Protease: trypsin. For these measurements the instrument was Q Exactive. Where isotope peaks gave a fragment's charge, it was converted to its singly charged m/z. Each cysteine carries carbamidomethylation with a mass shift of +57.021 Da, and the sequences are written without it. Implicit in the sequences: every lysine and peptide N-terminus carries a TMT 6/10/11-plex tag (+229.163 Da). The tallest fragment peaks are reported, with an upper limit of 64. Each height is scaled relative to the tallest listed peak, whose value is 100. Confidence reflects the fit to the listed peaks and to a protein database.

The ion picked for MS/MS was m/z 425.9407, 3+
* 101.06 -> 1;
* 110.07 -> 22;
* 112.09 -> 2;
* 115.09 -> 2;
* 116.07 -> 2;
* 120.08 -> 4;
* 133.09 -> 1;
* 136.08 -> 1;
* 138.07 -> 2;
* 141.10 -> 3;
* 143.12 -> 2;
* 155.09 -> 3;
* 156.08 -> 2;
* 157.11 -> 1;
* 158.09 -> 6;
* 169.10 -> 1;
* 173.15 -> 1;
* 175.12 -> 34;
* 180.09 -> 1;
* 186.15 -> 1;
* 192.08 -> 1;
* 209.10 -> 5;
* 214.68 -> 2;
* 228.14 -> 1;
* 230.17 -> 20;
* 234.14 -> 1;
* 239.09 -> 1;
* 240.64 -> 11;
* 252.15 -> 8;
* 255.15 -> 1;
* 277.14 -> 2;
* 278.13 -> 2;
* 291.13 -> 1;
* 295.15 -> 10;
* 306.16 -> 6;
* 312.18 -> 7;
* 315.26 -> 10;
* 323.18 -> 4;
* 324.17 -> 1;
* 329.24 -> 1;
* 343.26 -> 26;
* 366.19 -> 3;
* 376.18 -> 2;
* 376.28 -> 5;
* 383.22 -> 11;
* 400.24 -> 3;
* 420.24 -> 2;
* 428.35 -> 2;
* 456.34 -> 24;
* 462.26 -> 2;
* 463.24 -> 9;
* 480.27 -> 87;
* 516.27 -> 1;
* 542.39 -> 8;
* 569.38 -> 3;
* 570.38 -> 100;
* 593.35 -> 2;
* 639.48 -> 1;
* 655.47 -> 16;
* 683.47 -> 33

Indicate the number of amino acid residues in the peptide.
Its length is 9 residues.

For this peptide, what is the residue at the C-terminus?
Arginine (R).

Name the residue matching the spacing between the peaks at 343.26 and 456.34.
Gap: 113.08 | Match: leucine or isoleucine (L/I) | Residue mass: 113.08

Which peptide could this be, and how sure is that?
IINLLPAHR (prob. 99%)

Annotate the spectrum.
imm. H 110.07, imm. R-NH3 112.09, internal-PA-CO 141.10, y1-H2O 157.11, y1-NH3 158.09, internal-PA 169.10, y1 175.12, internal-AH 209.10, internal-IN 228.14, whole tag 230.17, y4++ 240.64, y2-NH3 295.15, internal-PAH 306.16, y2 312.18, a1 315.26, b1 343.26, y3-NH3 366.19, y3 383.22, a2 428.35, b2 456.34, y4-H2O 462.26, y4-NH3 463.24, y4 480.27, a3 542.39, b3 570.38, y5 593.35, a4 655.47, b4 683.47